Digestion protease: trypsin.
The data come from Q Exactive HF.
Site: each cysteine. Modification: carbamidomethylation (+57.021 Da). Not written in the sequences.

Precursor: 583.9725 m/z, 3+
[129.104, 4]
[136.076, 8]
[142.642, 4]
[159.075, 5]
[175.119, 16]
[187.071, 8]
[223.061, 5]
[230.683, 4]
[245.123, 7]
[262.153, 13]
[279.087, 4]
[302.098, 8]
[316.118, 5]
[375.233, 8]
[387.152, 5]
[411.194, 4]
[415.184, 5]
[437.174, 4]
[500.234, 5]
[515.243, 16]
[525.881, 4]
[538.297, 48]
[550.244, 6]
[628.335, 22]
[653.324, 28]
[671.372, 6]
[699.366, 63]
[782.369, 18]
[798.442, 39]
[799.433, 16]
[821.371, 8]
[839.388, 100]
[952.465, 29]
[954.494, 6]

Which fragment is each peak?
| m/z | ion |
|---|---|
| 175.119 | y1 |
| 262.153 | y2 |
| 375.233 | y3 |
| 538.297 | y4 |
| 653.324 | y5 |
| 782.369 | y6 |
| 839.388 | y7 |
| 952.465 | y8 |
| 515.243 | b5 |
| 628.335 | b6 |
| 699.366 | b7 |
| 798.442 | b8 |
| 245.123 | y2-NH3 |
| 821.371 | y7-H2O |
| 411.194 | y7-H2O(2+) |
| 671.372 | a7 |
| 159.075 | int. DA-CO |
| 187.071 | int. DA |
| 302.098 | int. GED |
| 387.152 | int. AEDA |
| 415.184 | int. LGED |
| 136.076 | Imm-Y |

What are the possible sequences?
KAEDALAVLGEDYLSR
Confidence: firm, 99%

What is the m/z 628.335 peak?
At m/z 628.335 the ion is b6, which denotes the first 6 residues (KAEDAL), charge 1+.